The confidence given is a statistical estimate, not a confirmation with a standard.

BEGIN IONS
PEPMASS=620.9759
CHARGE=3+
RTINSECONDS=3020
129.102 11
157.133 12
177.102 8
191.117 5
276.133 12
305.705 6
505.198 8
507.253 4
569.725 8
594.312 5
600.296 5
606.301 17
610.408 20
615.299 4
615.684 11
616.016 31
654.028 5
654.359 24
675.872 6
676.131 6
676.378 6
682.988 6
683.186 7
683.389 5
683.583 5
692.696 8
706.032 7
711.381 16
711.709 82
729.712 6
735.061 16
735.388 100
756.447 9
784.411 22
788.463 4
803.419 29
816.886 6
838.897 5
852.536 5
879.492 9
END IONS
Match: AINGPTSASGDEIPKLPR + a calcium ion in place of two protons (+37.947 Da) (site open) (prob. 40%)
Peak identities: 157.133 -> a2, 305.705 -> y5^2+, 610.408 -> y5, 615.299 -> precursor-17^3+, 838.897 -> y16^2+, 852.536 -> y7

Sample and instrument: Biological source: Mus musculus. Sample details: strain: NRAS-mutated mouse melanoma cells; material: cultured melanoma cells; medium: HAM F-12 with 10% fetal bovine serum; extract: anti-ARAF immunoprecipitation, on-bead tryptic digest. Digest: trypsin. Mass spectrometer Q Exactive HF-X, fragmentation HCD.